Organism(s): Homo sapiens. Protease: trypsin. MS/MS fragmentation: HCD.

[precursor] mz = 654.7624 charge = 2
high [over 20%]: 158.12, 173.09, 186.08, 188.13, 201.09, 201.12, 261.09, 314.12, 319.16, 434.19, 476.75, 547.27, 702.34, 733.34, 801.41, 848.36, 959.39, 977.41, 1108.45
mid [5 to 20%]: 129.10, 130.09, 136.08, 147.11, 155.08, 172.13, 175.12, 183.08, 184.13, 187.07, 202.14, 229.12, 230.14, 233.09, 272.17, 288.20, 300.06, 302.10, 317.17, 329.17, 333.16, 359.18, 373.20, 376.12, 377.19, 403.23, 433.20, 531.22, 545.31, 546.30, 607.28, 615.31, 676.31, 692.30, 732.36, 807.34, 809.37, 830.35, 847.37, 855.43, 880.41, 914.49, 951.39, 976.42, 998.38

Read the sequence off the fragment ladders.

The precursor appears at m/z 654.7624 with charge 2+; its neutral mass is 1307.510 Da.

y ladder (C-terminus first), start = water + proton (19.018):
y1 147.11: +128.09 = K
y3 319.16: +172.05 = a gap (could be D + G, in either order)
y4 434.19: +115.03 = D
y5 547.27: +113.08 = L/I
y6 676.31: +129.04 = E
y7 733.34: +57.03 = G
y8 848.36: +115.02 = D
y9 977.41: +129.05 = E
y10 1108.45: +131.04 = M
Remaining mass between the last y ion and MH+: 200.07 = a gap (could be A + E, in either order)

Reading, N- to C-terminus: <gap 200.07>MEDGELD<gap 172.05>K (unresolved stretches are given as masses). Mass does not tell L from I, so L stands for either.

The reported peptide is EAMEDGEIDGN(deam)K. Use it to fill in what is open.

Gap 200.07 -> EA (200.080)
Gap 172.05 -> GN(deam) (172.048)
The peptide's calculated mass is 1307.519 Da.

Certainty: 99%
Fragment ions: 129.10 y1-H2O; 130.09 y1-NH3; 147.11 y1; 173.09 a2; 183.08 b2-H2O; 187.07 internal-GE; 201.09 b2; 201.12 internal-ID-CO; 229.12 internal-ID; 233.09 internal-ME-CO; 261.09 internal-ME; 302.10 internal-EDG; 314.12 b3-H2O; 319.16 y3; 376.12 internal-MED; 434.19 y4; 547.27 y5; 676.31 y6; 733.34 y7; 830.35 y8-H2O; 848.36 y8; 959.39 y9-H2O; 977.41 y9; 1108.45 y10